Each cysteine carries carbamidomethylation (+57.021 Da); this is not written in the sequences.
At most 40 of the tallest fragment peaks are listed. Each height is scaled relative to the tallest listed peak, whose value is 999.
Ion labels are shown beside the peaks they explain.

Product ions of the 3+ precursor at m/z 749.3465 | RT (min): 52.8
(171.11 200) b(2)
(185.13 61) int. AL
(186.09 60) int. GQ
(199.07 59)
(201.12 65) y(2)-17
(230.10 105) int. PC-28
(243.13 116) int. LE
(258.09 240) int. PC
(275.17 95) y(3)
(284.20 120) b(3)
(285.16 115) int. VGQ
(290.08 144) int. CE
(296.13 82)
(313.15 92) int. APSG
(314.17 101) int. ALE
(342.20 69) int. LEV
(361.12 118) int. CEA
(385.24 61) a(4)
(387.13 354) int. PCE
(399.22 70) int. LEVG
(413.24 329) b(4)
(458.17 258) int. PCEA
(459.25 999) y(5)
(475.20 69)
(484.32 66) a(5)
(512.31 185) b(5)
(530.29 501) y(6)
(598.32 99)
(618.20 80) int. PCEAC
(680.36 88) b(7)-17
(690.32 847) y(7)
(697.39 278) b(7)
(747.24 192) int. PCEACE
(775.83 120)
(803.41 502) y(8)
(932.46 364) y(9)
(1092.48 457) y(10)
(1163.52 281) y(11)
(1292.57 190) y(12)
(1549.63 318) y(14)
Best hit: VALEVGQPCEACELCAPSGAK
Assignment confidence: secure
Competing matches: none close
Modified residues: only the fixed ones
Chemical formula: C92H152N26O33S3
Theoretical neutral mass: 2245.0177 Da
Error: -0.0 ppm
Matched intensity: 95%

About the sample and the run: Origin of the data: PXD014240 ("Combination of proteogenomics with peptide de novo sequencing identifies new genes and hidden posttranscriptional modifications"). Sample species: Sordaria macrospora. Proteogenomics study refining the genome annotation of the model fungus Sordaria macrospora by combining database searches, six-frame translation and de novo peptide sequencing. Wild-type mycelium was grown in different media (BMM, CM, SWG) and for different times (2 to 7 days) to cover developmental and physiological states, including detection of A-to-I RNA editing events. Experimental condition: strain: R19027 (wild type); genotype: wild type; genome: PRJNA391581; material: mycelium; time: 7 days; medium: BMM liquid medium; method: trypsin digestion, pH 8. Proteolysis: trypsin.